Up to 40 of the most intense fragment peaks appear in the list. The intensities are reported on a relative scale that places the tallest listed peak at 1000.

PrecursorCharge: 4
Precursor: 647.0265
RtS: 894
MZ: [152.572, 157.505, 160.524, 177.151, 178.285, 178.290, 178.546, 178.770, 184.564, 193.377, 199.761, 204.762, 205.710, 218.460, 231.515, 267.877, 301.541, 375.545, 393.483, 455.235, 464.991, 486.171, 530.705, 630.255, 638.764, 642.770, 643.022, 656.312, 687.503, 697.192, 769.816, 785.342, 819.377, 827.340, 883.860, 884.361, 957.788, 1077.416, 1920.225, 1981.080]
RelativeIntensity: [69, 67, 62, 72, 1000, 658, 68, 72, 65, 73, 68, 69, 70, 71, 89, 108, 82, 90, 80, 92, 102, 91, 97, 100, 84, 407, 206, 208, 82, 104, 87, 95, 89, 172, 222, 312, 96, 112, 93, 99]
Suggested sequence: HNEANGEENRDGTNNNYSNNHGK
Confidence: weak, 60%
Not ruled out: something unlisted (weak, 40%)
Precursor neutral mass: 2584.077 Da
Marked peaks: y4 = 455.24, prec-NH3^4+ = 642.77, prec-NH3^4+ 13C = 643.02, y6 = 656.31, b14^2+ = 769.82, y7 = 819.38, b16^2+ = 883.86, b16^2+ 13C = 884.36

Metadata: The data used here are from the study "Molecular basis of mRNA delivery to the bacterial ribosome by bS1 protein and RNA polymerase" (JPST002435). Source species: Escherichia coli. Recorded for this sample: fraction: peptide SEC fraction 11. The proteins had been digested by trypsin. Setup: Orbitrap Fusion Lumos, HCD.